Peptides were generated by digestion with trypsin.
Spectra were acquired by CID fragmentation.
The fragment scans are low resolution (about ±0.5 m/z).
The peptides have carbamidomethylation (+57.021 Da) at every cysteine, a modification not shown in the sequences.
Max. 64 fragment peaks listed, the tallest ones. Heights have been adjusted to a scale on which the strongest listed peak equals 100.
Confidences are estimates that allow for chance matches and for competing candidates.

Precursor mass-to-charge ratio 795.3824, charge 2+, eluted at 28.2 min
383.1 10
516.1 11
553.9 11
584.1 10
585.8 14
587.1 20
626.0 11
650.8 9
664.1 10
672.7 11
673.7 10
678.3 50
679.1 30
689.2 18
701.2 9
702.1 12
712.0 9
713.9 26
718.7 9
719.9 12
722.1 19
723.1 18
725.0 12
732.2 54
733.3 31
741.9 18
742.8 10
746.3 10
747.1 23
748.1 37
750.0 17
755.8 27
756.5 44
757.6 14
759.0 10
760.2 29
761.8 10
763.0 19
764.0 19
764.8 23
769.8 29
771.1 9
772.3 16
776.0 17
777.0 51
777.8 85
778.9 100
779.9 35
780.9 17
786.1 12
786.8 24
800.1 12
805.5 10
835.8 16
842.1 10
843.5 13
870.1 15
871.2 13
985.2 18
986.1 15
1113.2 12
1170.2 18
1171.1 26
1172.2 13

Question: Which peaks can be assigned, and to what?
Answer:
y_3: 383.1
b_7-H2O: 516.1
y_12(2+): 585.8
y_15(2+): 678.3

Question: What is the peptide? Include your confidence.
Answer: YAGGAGGADASESLHVK
Probability correct: 99%
Competing matches: none

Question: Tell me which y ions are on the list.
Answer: y3, y12 and y15.

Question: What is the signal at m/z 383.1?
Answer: m/z 383.1 is labelled y_3, which refers to the last 3 residues (HVK), charge 1+.

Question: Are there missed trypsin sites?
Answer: It has none.